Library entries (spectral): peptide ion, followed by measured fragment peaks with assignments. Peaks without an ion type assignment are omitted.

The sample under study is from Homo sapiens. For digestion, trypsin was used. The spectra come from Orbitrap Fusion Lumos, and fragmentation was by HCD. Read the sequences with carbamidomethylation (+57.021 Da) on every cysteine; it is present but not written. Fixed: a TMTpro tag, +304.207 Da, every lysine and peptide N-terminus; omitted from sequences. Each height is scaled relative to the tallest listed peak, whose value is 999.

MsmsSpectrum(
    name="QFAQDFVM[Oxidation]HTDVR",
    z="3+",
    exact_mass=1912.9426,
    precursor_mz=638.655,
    peaks=[(110.071,76,"imm. H"),(120.081,446,"imm. F"),(175.119,155,"y1"),(244.093,102,"int(QD)"),(274.187,999,"y2"),(314.164,58,"y5++"),(315.130,45,"int(AQD)"),(354.141,63,"int(HTD)"),(387.682,39,"y6++"),(389.214,55,"y3"),(433.273,454,"b1"),(490.262,121,"y4"),(552.347,57,"a2"),(580.342,466,"b2"),(623.385,36,"a3"),(627.321,233,"y5"),(651.379,360,"b3"),(710.358,372,"y6-CH4SO"),(774.356,118,"y6"),(779.437,91,"b4"),(809.426,143,"y7-CH4SO"),(873.424,54,"y7"),(894.464,492,"b5"),(956.494,96,"y8-CH4SO"),(1013.537,49,"a6"),(1041.532,173,"b6"),(1071.521,117,"y9-CH4SO"),(1135.518,47,"y9"),(1140.599,71,"b7"),(1199.580,42,"y10-CH4SO")]
)
Reliability: 99%

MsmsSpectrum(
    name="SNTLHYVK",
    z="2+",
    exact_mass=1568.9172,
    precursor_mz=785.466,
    peaks=[(305.214,150,"tag ion"),(392.247,139,"b1"),(429.244,163,"b5++"),(451.321,676,"y1"),(506.291,111,"b2"),(550.389,570,"y2"),(579.342,124,"a3"),(607.338,430,"b3"),(692.427,203,"a4"),(702.412,88,"b4-H2O"),(713.453,818,"y3"),(720.422,722,"b4"),(776.462,173,"precursor-H2O++"),(829.487,294,"a5"),(850.512,900,"y4"),(857.481,999,"b5"),(963.596,179,"y5"),(992.548,208,"a6"),(1020.544,684,"b6"),(1064.644,93,"y6"),(1091.619,95,"a7"),(1119.612,554,"b7"),(1178.688,85,"y7")]
)
Reliability: 99%

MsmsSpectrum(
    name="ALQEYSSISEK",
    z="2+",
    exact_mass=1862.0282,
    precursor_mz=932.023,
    peaks=[(305.214,237,"tag ion"),(348.257,229,"a1"),(376.251,983,"b1"),(451.321,999,"y1"),(489.336,614,"b2"),(580.363,492,"y2"),(617.395,482,"b3"),(667.394,896,"y3"),(746.437,749,"b4"),(780.479,350,"y4"),(867.511,283,"y5"),(909.498,550,"b5"),(923.012,221,"precursor-H2O++"),(954.542,630,"y6"),(996.533,275,"b6"),(1065.553,402,"b7-H2O"),(1083.565,512,"b7"),(1117.606,472,"y7"),(1178.638,497,"b8-H2O"),(1196.649,484,"b8"),(1246.648,502,"y8"),(1374.702,311,"y9"),(1394.719,195,"b10-H2O"),(1412.725,214,"b10"),(1487.782,334,"y10")]
)
Reliability: 99%

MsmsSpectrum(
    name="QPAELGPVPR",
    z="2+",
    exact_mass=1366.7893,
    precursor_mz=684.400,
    peaks=[(175.119,108,"y1"),(255.145,224,"y2-NH3"),(272.172,109,"y2"),(305.214,135,"tag ion"),(405.279,147,"a1"),(433.273,626,"b1"),(525.314,76,"y5"),(638.398,267,"y6"),(730.406,194,"b4"),(843.490,103,"b5"),(900.507,246,"b6"),(935.530,999,"y9"),(1096.632,99,"b8")]
)
Reliability: 99%